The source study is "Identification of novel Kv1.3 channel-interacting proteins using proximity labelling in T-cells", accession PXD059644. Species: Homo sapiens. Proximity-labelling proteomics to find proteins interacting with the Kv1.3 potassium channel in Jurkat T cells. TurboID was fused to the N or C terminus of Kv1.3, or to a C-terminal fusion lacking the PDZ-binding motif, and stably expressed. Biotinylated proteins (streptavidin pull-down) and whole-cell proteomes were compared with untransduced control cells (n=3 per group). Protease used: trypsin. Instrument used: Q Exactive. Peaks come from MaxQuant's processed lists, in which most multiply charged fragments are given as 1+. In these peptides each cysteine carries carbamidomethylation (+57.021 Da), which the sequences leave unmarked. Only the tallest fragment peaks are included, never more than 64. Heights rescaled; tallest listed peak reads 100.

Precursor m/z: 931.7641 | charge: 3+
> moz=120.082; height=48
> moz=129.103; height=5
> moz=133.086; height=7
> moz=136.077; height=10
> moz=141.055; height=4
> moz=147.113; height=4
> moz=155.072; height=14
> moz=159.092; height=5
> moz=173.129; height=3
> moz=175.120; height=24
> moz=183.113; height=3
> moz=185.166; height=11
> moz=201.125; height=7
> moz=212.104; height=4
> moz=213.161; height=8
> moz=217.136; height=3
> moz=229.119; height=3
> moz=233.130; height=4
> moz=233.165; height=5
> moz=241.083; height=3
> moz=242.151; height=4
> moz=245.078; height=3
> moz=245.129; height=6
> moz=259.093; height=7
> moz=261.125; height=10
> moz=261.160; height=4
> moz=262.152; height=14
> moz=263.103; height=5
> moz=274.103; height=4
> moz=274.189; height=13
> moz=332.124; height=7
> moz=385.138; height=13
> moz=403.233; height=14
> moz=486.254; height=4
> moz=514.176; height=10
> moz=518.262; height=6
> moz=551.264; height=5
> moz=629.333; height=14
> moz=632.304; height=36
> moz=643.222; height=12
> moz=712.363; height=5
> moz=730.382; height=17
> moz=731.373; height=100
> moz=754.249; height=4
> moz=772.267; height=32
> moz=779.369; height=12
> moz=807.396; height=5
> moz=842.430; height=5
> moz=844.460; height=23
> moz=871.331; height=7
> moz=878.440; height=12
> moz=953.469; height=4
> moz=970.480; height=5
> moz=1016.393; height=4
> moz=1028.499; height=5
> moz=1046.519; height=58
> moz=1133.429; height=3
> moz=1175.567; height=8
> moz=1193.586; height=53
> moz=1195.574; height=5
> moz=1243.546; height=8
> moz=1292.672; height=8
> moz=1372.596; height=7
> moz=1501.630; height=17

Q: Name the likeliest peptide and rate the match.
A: LVGESPFPGDDEEEVFDSIVNDEVR
Conf.: firm

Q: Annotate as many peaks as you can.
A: y(6) = 731.373 | y(9) = 1046.519 | y(10) = 1193.586 | Imm-F = 120.082 | y(5) = 632.304 | y(1) = 175.120 | y(7) = 844.460 | b(14) = 1501.630 | b(7) = 730.382 | y(3) = 403.233 | y(2) = 274.189 | int PGDD = 385.138 | int PGDDEE = 643.222 | a(2) = 185.166 | b(12) = 1243.546 | y(10)-H2O = 1175.567 | y(11) = 1292.672 | b(2) = 213.161 | int EE = 259.093 | int SI = 201.125 | b(13) = 1372.596 | y(4) = 518.262 | int PF = 245.129 | int FD = 263.103 | y(9)-H2O = 1028.499 | b(7)-H2O = 712.363 | int GES = 274.103 | b(5) = 486.254 | int EV = 229.119 | int SI-H2O = 183.113 | int EE-H2O = 241.083 | int DE = 245.078 | int SI-CO = 173.129 | int PF-CO = 217.136